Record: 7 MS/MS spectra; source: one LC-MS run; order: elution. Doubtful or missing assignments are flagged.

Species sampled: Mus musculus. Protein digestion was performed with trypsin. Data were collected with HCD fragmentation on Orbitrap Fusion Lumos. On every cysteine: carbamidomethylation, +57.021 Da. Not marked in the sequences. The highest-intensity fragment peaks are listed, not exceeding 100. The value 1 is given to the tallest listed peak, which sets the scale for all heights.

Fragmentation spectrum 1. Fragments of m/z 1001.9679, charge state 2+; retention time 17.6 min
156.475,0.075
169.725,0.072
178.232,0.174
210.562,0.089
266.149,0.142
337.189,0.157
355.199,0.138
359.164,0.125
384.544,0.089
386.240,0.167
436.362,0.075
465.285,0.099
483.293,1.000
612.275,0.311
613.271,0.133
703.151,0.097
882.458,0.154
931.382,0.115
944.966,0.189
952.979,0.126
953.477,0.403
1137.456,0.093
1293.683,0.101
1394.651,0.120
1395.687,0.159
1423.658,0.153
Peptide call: unassigned

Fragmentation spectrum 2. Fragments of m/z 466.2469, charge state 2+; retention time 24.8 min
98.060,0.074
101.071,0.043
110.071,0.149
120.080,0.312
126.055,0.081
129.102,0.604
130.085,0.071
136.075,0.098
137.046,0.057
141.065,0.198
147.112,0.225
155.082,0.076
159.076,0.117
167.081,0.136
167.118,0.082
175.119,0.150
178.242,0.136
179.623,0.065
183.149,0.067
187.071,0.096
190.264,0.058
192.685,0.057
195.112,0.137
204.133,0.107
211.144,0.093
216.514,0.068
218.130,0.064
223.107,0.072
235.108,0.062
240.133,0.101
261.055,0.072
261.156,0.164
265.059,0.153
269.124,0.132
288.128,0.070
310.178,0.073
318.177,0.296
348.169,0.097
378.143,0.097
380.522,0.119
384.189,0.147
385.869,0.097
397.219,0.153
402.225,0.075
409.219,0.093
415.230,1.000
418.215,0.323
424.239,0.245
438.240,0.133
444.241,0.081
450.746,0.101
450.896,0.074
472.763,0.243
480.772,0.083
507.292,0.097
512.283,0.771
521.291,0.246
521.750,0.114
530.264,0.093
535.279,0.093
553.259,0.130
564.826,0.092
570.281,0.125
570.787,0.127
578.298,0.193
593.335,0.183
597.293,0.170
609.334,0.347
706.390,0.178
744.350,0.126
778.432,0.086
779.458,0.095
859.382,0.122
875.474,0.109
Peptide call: unassigned

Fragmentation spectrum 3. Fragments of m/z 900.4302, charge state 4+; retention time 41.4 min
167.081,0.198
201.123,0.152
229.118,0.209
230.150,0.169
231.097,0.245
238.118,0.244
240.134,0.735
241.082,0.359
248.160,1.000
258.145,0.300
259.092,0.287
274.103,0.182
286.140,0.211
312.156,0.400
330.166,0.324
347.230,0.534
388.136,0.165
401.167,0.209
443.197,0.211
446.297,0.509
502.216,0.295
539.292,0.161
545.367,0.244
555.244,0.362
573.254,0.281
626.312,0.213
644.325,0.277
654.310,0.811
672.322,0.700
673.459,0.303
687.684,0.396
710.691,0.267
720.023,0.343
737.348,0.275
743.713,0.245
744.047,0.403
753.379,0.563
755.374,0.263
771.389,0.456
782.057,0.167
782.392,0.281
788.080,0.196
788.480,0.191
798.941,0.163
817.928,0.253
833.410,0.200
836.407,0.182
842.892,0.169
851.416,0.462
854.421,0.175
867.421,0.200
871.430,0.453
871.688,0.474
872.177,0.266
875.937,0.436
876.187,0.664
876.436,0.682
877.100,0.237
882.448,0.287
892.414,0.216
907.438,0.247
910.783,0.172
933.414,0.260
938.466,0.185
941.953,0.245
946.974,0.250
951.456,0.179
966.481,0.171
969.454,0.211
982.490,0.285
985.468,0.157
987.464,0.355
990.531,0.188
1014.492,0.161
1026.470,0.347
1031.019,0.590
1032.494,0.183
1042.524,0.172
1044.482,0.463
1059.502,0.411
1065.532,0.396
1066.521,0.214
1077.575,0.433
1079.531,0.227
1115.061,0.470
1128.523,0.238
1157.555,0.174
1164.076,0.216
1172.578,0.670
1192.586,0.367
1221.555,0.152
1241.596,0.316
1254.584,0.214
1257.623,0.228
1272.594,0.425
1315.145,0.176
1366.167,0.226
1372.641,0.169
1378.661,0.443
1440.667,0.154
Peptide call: unassigned

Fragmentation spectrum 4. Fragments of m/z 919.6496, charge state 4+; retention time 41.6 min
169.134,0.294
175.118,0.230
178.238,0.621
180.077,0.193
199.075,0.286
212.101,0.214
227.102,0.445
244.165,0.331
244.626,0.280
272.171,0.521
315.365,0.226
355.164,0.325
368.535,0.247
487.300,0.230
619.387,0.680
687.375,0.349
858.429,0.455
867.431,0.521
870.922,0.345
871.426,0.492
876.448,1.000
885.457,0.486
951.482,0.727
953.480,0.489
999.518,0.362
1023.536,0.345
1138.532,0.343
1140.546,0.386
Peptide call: unknown

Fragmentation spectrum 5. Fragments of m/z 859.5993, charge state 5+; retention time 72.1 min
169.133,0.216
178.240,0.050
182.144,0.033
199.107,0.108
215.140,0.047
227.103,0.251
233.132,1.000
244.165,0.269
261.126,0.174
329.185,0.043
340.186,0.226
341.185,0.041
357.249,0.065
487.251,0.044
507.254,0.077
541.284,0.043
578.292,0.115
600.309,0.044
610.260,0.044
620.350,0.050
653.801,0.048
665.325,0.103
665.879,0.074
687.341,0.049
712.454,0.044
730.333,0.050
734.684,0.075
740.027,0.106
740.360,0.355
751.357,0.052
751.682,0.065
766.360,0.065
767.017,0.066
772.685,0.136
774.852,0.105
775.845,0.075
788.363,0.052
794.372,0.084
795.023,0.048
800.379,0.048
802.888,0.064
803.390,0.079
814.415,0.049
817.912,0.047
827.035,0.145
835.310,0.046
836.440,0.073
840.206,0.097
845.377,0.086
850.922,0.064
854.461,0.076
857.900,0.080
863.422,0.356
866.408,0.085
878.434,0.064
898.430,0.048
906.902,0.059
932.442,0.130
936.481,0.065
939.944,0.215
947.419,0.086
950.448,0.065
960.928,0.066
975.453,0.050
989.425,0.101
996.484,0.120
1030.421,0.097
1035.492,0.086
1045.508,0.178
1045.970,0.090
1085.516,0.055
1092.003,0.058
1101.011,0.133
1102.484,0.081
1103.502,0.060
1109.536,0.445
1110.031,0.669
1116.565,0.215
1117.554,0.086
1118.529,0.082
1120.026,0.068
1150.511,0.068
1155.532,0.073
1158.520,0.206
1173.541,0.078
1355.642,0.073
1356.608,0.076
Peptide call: none found

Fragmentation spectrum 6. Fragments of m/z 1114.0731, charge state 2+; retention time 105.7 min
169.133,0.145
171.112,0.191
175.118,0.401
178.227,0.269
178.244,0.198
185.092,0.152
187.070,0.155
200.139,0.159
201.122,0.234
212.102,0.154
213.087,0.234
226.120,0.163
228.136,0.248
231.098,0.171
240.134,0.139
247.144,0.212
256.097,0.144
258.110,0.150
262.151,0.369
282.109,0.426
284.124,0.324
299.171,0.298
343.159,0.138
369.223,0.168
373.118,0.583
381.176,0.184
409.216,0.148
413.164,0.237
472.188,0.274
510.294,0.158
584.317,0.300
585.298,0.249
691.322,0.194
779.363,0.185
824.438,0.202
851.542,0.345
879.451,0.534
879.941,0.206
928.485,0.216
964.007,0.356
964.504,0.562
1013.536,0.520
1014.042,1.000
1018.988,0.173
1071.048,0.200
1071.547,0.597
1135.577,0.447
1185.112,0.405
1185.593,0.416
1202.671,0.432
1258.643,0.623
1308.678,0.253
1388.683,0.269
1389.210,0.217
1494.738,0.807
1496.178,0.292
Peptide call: DAQIS(+79.97)VALFLHLLGYPFSR (outside chance)
Peaks accounted for: 175.118 -> y1+; 262.151 -> y2+; 409.216 -> y3+; 1202.671 -> y10+; 187.070 -> b2+; 1388.683 -> b12+; 1071.547 -> y9-H2O+

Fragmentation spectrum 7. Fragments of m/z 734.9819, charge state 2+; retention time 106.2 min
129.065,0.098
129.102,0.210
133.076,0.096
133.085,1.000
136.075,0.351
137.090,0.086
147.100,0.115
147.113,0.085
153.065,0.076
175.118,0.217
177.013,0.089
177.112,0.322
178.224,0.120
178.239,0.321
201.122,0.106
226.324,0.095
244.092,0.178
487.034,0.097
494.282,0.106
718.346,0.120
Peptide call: no peptide assigned